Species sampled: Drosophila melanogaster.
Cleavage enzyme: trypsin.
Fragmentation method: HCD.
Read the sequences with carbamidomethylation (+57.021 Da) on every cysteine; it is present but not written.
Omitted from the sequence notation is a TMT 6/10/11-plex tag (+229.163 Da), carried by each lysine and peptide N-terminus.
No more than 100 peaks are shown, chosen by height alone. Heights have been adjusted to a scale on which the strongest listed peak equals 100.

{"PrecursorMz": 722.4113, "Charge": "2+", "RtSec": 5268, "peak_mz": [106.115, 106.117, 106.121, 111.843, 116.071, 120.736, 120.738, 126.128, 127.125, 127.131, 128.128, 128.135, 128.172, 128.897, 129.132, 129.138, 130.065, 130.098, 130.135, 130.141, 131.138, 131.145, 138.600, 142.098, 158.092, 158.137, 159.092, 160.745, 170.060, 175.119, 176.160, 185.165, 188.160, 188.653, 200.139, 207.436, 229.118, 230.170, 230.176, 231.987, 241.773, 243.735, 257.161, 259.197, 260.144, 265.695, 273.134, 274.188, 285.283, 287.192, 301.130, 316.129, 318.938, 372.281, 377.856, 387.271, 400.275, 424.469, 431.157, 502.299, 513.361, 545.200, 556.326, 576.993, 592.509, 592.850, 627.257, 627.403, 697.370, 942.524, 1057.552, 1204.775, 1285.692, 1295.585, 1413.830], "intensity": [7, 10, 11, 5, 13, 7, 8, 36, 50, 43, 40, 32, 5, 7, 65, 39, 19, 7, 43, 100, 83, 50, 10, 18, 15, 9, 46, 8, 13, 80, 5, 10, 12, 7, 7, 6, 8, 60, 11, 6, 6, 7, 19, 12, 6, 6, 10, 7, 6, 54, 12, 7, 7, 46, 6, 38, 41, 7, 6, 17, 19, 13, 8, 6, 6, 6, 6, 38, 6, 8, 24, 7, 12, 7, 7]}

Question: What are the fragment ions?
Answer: y1 +R at 175.119, y2 +V at 274.188, y3 +I at 387.271, y4 +D at 502.299, b1 +G at 287.192, b2 +L at 400.275, b3 +I at 513.361, b4 +N at 627.403, b6 +WE at 942.524, b7 +D at 1057.552, y1-NH3 at 158.092, y2-NH3 at 257.161, a1 at 259.197, a2 at 372.281, int. DI at 229.118, int. NW-CO at 273.134, int. NW at 301.130, int. WE at 316.129, int. WED at 431.157, int. NWED at 545.200, Imm-W at 159.092, intact tag at 230.170, reporter at 126.128, reporter at 127.125, reporter at 127.131, reporter at 128.128, reporter at 128.135, reporter at 129.132, reporter at 129.138, reporter at 130.135, reporter at 130.141, reporter at 131.138, reporter at 131.145

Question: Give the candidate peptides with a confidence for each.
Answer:
1) GLINWEDIVR (confident, 99%)

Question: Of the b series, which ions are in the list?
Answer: b1, b2, b3, b4, b6 and b7.

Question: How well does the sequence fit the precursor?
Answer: A theoretical m/z of 722.4115 puts the error at -0.3 ppm.

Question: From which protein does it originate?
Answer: GH11113p (Galk, Q95U34), residues 281 to 290.

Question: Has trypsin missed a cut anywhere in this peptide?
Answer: No missed cleavages.